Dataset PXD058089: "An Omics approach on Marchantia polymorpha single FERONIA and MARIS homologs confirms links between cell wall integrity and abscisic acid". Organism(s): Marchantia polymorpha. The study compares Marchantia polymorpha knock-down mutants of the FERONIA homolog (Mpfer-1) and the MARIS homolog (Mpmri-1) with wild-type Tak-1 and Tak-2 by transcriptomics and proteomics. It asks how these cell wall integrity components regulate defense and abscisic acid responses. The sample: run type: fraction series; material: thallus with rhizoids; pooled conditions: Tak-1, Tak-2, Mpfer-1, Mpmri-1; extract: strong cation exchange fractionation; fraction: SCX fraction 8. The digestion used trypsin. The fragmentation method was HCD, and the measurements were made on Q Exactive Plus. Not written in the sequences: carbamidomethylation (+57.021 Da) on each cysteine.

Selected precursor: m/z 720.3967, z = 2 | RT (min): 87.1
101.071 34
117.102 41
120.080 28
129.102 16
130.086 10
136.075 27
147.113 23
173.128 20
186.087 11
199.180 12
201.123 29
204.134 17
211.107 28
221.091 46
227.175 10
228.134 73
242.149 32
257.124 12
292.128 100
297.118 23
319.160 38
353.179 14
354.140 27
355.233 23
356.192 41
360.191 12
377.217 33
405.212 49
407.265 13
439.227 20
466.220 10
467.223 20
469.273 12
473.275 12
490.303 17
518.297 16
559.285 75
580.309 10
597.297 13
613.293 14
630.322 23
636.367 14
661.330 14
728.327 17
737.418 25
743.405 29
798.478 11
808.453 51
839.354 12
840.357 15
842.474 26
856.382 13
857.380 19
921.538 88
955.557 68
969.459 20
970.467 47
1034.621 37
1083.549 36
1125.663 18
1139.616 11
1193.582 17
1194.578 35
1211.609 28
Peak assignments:
imm Q 101.071
y1-18 129.102
y1-17 130.086
y1 147.113
b3-18 297.118
b4-18 354.140
int. GQGI 356.192
b5-18 467.223
y8-18^2 469.273
y4 559.285
b6-18 580.309
y5-17 613.293
y5 630.322
y6 743.405
y7 842.474
y8 955.557
y10 1125.663
Candidates, best first: {"EGQGILVLAPWEK": "99%"}
Molecular formula: C67H106N16O19 | Calculated monoisotopic mass: 1438.7820 Da | Precursor error: -2.2 ppm | Cleavages seen: 7 of 12 | Precursor neutral mass: 1438.779 Da | Order taken from the database: E1-Q3, G4-I5, P10-E12